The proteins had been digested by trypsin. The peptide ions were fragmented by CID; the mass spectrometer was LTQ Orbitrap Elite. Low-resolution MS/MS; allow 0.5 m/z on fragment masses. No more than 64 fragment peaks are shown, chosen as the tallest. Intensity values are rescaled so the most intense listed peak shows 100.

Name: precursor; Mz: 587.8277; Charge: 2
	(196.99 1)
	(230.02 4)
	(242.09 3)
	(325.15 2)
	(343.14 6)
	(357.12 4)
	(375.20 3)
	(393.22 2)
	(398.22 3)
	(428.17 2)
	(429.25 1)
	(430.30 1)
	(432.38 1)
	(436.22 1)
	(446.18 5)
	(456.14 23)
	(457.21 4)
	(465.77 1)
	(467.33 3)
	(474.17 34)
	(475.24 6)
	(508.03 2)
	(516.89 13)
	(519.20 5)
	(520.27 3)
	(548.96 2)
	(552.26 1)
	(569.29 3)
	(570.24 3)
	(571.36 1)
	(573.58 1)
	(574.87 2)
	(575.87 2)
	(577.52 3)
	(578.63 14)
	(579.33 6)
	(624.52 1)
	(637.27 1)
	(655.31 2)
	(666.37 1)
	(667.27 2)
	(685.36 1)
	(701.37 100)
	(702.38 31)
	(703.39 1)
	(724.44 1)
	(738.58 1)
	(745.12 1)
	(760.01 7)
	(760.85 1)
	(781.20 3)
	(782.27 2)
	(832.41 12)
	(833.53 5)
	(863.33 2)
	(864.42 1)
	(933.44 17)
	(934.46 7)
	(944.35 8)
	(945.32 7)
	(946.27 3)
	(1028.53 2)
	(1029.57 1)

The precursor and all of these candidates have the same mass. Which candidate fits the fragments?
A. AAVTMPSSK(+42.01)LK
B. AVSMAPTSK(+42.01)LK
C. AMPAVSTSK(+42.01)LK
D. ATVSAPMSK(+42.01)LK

Answer: A

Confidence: highly likely
Fragment ions: 343.14 b4, 446.18 a5, 456.14 b5-H2O, 457.21 b5-H2O 13C, 467.33 y8 2+, 474.17 b5, 475.24 b5 13C, 516.89 y9 2+, 578.63 prec-H2O 2+, 701.37 y6, 702.38 y6 13C, 832.41 y7, 833.53 y7 13C, 933.44 y8, 934.46 y8 13C, 1028.53 b10, 1029.57 b10 13C